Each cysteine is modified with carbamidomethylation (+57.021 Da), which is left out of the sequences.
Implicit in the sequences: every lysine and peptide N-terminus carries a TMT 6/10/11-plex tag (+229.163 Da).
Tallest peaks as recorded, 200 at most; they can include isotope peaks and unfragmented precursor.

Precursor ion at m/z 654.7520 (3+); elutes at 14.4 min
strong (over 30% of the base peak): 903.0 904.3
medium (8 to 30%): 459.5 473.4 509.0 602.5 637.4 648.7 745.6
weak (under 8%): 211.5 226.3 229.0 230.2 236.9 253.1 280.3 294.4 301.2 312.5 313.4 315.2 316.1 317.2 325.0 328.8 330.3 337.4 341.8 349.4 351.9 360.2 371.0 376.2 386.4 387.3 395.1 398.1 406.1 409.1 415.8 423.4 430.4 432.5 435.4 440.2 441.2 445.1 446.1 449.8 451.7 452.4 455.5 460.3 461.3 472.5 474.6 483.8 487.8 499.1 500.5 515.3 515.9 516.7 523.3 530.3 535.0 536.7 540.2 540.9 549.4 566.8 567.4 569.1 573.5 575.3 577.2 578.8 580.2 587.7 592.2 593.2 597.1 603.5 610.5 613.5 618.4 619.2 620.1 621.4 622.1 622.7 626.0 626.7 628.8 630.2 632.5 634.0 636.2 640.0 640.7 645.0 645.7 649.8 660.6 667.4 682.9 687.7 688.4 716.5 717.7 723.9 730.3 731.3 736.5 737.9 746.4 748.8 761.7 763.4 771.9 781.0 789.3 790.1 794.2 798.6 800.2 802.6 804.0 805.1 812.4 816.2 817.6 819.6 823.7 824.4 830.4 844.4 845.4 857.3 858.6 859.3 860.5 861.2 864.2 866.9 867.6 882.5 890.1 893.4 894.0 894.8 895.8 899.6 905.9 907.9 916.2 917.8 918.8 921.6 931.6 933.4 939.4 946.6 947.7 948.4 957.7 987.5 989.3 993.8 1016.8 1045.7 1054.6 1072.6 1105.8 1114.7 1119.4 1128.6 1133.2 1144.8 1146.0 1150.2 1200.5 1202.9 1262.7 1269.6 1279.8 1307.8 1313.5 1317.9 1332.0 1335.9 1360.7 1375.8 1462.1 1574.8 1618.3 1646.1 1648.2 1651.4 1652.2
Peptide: KTEEVSKPK (prob. 99%)
Modified residues: only the fixed ones
Error: +0.5 ppm
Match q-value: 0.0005
From protein: Calpastatin (Cast, P51125)
Protein positions: 772-780
Species: Mus musculus
Order not fixed by the main ion series: T2-E3, S6-K7, P8-K9
Peak assignments: y2 at 473.4 | y4 at 917.8 | y5++ at 509.0 | y6++ at 573.5 | b1 at 587.7 | b3 at 817.6 | b4 at 946.6 | b7++ at 745.6 | b7-H2O++ at 736.5 | y4++ or y8+++ at 459.5 | precursor-H2O+++ at 648.7 | y2 M+1 at 474.6 | y4 M+1 at 918.8 | b4 M+1 at 947.7

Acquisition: The study's record names Homo sapiens and Mus musculus. Sorted reticulocytes lysed in urea, reduced/alkylated, chloroform-methanol precipitated, Trypsin/LysC digested, TMT labeled, pooled, basic pH reversed-phase fractionated (12 fractions), nanoLC on Accucore C18, Orbitrap Lumos/Ascend with FAIMS in SPS-MS3 mode. Experimental condition: material: sorted blood reticulocytes; method: TMT multiplexed, SPS-MS3 with FAIMS; fraction: BPRP fraction 11. Digestion was done with trypsin. Note that fragmentation was by CID. Fragment m/z values are accurate only to about 0.5.